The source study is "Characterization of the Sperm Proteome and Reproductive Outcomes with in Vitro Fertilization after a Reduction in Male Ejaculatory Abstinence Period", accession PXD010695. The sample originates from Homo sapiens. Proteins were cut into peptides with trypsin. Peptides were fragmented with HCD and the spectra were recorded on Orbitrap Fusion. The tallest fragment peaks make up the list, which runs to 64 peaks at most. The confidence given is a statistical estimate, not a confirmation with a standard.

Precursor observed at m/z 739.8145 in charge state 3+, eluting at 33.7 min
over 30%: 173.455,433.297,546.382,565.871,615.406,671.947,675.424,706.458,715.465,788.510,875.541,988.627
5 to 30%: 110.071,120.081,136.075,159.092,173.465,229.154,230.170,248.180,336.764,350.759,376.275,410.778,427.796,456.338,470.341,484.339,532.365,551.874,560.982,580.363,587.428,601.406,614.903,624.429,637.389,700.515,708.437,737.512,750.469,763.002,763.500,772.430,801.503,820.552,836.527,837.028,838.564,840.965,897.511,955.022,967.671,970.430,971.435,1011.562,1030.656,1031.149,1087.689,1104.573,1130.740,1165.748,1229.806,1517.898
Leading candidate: [TMT6plex]-K[TMT6plex]IPGIYVLSLEIGK[TMT6plex] 99%
Modified residues: a TMT 6/10/11-plex tag on the N-terminus, a TMT 6/10/11-plex tag on K1 and a TMT 6/10/11-plex tag on K14
Elemental formula: C97[13C]12H184N19[15N]3O25
Theoretical neutral mass: 2216.4117 Da
Cleavages seen: 12 of 13
Taxon: Homo sapiens
Order not fixed by the main ion series: P3-G4
Peak assignments: {"565.871": "b6(2+)", "615.406": "b7(2+)", "433.297": "y2", "875.541": "y6", "671.947": "b8(2+)", "546.382": "y3", "675.424": "y4", "706.458": "b9-H2O(2+)", "715.465": "b9(2+)", "988.627": "y7", "788.510": "y5", "484.339": "b5(2+)", "376.275": "y1", "837.028": "b11(2+) M+1", "230.170": "cleaved tag", "836.527": "b11(2+)", "700.515": "b2", "763.500": "b10-H2O(2+) M+1", "1130.740": "b6", "763.002": "b10-H2O(2+)", "967.671": "b5", "350.759": "b2(2+)", "427.796": "b4(2+)", "587.428": "b1", "1229.806": "b7", "136.075": "Imm-Y", "1087.689": "y8"}